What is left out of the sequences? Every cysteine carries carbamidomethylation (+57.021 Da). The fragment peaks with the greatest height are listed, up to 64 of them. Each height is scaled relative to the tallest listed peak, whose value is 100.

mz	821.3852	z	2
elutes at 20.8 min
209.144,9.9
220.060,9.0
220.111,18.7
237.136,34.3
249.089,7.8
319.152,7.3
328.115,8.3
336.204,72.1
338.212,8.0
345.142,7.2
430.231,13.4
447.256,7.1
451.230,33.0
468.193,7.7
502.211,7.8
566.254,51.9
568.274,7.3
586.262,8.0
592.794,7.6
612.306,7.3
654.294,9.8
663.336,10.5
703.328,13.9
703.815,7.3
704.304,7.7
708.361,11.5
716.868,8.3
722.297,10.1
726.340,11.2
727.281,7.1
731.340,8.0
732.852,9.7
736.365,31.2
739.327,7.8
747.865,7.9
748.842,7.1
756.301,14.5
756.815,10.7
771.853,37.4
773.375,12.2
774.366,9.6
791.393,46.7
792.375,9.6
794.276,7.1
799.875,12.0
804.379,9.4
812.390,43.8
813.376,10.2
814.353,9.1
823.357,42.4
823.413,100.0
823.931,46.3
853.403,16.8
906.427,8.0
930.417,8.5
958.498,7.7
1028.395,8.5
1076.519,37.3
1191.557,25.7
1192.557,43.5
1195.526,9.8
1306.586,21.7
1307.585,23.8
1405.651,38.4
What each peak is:
a2: 209.144
b2: 237.136
b3: 336.204
internal DQT: 345.142
y4-17: 430.231
y4: 447.256
b4: 451.230
b5: 566.254
y6: 663.336
y13^2+: 703.328
b13-18^2+: 703.815
b13-17^2+: 704.304
b7: 736.365
b14-18^2+: 739.327
y14^2+: 771.853
y7-18: 773.375
y7-17: 774.366
y7: 791.393
p-18^2+: 812.390
y8: 906.427
y10: 1076.519
y11: 1191.557
b11: 1195.526
y12: 1306.586
y12 13C: 1307.585
y13: 1405.651
Candidate sequences:
1. VHVDN[Deamidated]GIDQTDQTAK, probability 99%
Elemental formula: C67H108N20O28
Calculated mass: 1640.7642 Da
Backbone bonds with an ion: 9 of 14
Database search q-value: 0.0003
Observed mass: 1640.756 Da
Order not fixed by the main ion series: G6-I7, T10-D11, Q12-K15

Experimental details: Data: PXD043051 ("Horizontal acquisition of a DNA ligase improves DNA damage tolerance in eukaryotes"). Taxonomy: Adineta vaga. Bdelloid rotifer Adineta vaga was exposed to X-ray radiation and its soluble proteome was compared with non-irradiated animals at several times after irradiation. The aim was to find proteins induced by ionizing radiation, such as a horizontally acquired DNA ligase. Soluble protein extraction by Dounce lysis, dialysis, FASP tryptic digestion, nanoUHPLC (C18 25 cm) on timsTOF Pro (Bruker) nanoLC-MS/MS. Conditions of this sample: material: whole animal soluble protein extract. The protease used was trypsin. What were the spectra measured on? timsTOF Pro.